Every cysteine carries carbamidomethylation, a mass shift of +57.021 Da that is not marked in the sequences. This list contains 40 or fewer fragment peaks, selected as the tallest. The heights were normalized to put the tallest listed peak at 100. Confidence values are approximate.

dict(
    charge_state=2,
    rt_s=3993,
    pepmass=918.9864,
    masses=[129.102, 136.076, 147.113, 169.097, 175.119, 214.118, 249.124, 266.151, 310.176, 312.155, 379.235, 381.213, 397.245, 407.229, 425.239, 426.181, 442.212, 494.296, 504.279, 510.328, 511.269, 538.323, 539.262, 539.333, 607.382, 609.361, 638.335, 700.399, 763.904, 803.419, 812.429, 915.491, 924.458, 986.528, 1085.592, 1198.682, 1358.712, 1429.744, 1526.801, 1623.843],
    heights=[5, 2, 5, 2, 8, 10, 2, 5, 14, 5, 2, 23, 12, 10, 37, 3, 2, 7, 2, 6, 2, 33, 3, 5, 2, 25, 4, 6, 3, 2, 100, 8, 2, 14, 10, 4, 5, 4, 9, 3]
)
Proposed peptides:
1) VNPPACLVATNPVTLDR (99%)
Precursor mass error: +1.0 ppm; Protein match: Uncharacterized protein (MXAN_5047, Q1D2C1); Residues: 43-59; Order taken from the database: V1-N2, T10-N11, P12-V13, T14-D16
Labelled peaks: internal PA (169.097); y_1 (175.119); b_2 (214.118); internal PPA (266.151); internal PPAC (426.181); internal PACL (442.212); y_4 (504.279); internal PPACL (539.262); internal PPACLV (638.335); y_6 (700.399); y_14 2+ (763.904); y_15-H2O 2+ (803.419); y_15 2+ (812.429); y_8 (915.491); y_9 (986.528); y_10 (1085.592); y_11 (1198.682); y_12 (1358.712); y_13 (1429.744); y_14 (1526.801); y_15 (1623.843)

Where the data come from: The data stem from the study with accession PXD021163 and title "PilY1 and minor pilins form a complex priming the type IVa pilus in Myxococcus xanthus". The sample originates from Myxococcus xanthus DK 1622. Recorded for this sample: strain: DK1622 derivative. Proteins were digested with trypsin. The spectra were recorded on Q Exactive.